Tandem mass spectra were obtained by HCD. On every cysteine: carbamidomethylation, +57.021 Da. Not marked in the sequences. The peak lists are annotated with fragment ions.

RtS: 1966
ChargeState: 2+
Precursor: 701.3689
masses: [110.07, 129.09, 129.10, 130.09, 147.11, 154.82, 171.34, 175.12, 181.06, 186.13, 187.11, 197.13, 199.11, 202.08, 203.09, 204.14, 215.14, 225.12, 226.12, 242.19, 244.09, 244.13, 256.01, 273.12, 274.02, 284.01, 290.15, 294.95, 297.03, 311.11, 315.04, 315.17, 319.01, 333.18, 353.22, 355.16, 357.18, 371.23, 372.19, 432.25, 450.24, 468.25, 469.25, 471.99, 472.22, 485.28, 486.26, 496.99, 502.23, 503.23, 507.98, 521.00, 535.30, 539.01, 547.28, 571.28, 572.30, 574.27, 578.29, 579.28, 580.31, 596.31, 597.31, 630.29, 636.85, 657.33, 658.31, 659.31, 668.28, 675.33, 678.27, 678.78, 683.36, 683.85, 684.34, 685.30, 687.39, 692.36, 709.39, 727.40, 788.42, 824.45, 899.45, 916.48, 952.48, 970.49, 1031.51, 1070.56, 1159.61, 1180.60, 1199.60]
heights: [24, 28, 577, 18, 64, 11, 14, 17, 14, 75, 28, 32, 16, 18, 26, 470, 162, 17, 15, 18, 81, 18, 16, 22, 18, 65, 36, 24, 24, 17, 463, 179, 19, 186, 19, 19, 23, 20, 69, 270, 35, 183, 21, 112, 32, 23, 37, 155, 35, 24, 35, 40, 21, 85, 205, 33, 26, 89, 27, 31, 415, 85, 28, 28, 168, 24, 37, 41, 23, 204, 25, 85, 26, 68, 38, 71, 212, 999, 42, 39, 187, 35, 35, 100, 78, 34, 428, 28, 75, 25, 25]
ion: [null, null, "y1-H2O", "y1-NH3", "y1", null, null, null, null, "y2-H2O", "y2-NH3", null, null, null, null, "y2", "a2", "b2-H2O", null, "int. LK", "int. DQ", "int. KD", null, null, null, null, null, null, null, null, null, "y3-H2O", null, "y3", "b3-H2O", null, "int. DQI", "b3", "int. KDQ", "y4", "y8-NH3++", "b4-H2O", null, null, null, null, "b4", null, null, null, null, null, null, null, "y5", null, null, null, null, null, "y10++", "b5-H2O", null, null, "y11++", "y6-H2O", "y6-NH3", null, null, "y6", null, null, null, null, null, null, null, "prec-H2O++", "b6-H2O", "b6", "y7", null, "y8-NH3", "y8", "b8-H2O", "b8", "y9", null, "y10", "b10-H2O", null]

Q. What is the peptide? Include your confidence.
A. ELKDQIQDVEGK
Est. probability: 99%

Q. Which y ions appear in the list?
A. y1, y2, y3, y4, y5, y6, y7, y8, y9, y10 and y11.